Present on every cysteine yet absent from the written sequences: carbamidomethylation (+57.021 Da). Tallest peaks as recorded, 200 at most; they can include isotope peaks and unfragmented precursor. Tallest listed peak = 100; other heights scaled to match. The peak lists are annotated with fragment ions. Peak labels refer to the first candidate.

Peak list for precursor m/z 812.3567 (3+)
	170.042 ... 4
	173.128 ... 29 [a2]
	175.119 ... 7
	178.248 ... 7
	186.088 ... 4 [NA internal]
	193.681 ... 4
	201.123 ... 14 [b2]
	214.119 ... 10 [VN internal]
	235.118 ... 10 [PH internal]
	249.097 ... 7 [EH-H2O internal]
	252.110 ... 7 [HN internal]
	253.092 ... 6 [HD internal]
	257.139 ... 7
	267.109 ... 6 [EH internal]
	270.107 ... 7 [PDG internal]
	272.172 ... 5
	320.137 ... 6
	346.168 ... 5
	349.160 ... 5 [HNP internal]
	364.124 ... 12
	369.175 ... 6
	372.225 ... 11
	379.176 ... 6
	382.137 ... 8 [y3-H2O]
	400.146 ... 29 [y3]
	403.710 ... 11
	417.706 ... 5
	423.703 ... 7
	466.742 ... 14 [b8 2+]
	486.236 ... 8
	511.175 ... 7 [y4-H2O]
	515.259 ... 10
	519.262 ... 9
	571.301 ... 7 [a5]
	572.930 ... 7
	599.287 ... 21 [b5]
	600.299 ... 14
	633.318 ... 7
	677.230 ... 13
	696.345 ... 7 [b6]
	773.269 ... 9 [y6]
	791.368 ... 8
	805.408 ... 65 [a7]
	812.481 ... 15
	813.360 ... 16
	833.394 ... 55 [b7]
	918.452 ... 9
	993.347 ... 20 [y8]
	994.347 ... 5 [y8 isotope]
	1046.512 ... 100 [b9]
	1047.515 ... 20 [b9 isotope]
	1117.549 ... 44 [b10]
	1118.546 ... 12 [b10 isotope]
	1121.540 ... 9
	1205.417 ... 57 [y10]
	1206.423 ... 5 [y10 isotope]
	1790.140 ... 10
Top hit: SLFHNPHVNALPDGYEDEHDE
Chance of being right: 0.99
Modifications: none | Molecular formula: C106H147N29O38 | Theoretical neutral mass: 2434.0462 Da | Precursor error: +0.9 ppm | Explained intensity: 71% | Protein match: Cytochrome c oxidase subunit (g.5564, A0A1B6EWI5) | Location: 113-133 | Observed mass: 2434.048 Da | Residues whose order the peaks leave open: S1-L2, F3-N5, P12-D13, G14-Y15, E16-E18, H19-E21

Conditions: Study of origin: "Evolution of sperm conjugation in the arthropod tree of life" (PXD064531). Proteolytic enzyme: trypsin. The experiment used Orbitrap Fusion Lumos as its mass spectrometer.